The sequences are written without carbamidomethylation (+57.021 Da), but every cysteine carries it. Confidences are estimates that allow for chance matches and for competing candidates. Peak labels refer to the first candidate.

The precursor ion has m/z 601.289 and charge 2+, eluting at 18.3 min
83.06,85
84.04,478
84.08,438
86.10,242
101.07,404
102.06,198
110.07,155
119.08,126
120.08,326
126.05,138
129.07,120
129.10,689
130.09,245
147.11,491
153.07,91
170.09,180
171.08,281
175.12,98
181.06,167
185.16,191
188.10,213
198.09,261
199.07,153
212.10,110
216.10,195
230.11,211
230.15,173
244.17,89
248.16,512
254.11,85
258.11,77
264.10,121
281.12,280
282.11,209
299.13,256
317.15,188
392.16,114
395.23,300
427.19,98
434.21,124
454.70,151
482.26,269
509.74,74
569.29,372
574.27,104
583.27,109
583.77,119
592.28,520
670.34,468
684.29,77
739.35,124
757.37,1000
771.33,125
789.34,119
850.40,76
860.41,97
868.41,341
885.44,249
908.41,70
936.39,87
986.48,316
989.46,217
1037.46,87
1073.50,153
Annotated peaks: Imm-Q-NH3 (84.04), Imm-K-NH3 (84.08), a1 (101.07), Imm-F (120.08), y1-H2O (129.10), y1-NH3 (130.09), y1 (147.11), a2 (188.10), b2-H2O (198.09), b2-NH3 (199.07), internal-TQ-H2O (212.10), b2 (216.10), internal-TQ (230.11), y2-H2O (230.15), y2 (248.16), b3-H2O (299.13), b3 (317.15), y3 (395.23), b4-H2O (427.19), y8-H2O(2+) (434.21), y4 (482.26), y5 (569.29), p-H2O(2+) (592.28), y6 (670.34), y7-H2O (739.35), y7 (757.37), b8-H2O (789.34), y8-NH3 (868.41), y8 (885.44), y9 (986.48), b10-H2O (1037.46), y10 (1073.50)
Ranking: {"QSTQSTSSFTK": "99%"}
Modified residues: none
Calculated monoisotopic mass: 1200.5622 Da
Intensity explained: 69%
Cleavages seen: 10 of 10
Observed mass: 1200.563 Da

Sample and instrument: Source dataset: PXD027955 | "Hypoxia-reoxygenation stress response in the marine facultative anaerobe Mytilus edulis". The sample comes from Mytilus edulis. Recorded for this sample: material: digestive gland mitochondria; extract: phosphoprotein enrichment; treatment: hypoxia-reoxygenation (10 min anoxia, 15 min reoxygenation). Peptides were produced with trypsin as the protease. Spectra were acquired on Q Exactive.